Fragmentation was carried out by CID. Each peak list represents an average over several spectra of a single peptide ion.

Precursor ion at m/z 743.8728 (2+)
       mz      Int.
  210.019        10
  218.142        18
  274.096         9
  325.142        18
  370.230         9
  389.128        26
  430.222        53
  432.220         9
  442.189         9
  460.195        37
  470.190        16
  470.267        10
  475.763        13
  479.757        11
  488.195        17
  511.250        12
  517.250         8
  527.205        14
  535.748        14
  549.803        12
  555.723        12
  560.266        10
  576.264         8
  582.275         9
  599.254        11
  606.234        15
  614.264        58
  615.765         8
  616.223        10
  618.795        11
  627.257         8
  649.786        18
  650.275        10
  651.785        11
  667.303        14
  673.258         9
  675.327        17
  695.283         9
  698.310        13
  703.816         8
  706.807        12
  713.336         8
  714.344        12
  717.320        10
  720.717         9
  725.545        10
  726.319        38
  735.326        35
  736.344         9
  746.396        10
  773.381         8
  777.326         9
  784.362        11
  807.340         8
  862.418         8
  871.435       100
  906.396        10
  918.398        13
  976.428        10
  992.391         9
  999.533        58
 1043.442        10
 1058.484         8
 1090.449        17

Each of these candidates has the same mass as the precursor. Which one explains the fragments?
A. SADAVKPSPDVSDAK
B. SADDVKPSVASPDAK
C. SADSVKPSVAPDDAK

Answer: B
Matched b and y ions per candidate: 2 for A, 10 for B and 4 for C.

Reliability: 0.98
Explained peaks: y2 at 218.142 | b3 at 274.096 | b4 at 389.128 | y4 at 430.222 | a5 at 460.195 | b5-H2O at 470.190 | b5 at 488.195 | y5 at 517.250 | y11++ at 549.803 | b6-NH3 at 599.254 | b7 at 713.336 | precursor-NH3++ at 735.326 | y9 at 871.435 | y10 at 999.533